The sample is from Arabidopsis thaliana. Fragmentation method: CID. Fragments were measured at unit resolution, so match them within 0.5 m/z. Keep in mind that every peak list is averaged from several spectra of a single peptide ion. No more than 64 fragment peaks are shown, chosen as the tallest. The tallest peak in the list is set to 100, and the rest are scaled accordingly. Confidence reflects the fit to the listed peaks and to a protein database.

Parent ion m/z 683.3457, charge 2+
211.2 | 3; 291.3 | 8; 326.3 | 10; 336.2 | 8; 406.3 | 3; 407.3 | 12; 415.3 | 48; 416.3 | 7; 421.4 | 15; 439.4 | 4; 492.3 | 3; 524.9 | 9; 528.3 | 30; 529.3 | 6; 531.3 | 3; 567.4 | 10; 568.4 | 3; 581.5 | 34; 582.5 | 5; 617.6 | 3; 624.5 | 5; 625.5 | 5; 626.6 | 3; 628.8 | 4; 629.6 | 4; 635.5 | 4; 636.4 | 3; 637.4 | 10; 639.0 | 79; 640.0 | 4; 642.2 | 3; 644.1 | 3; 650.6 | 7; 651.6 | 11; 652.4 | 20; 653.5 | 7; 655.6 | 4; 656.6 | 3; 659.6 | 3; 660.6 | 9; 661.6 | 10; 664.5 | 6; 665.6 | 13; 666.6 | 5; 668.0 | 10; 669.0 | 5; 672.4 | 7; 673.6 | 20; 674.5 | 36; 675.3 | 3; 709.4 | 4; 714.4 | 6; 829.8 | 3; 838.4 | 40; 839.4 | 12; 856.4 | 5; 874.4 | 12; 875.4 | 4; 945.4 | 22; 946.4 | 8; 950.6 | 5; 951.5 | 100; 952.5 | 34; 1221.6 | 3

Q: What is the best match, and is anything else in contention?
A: (itraq4)-IYAC(cam)GELPLDA 0.99

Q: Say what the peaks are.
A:
415.3  y4
528.3  y5 +L
714.4  y7 +GE
874.4  y8 +C(cam)
945.4  y9 +A
421.4  b2 +(itraq4)-IY
492.3  b3 +A
652.4  b4 +C(cam)
709.4  b5 +G
838.4  b6 +E
951.5  b7 +L
856.4  y8-H2O
674.5  parent-H2O²⁺
416.3  y4 13C
529.3  y5 13C
653.5  b4 13C
839.4  b6 13C
875.4  y8 13C
946.4  y9 13C
952.5  b7 13C

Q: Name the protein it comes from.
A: Peptidyl-prolyl cis-trans isomerase CYP20-3, chloroplastic (CYP20-3, P34791), residues 250 to 260.

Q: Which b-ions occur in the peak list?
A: b2, b3, b4, b5, b6 and b7.

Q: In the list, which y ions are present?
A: y4, y5, y7, y8 and y9.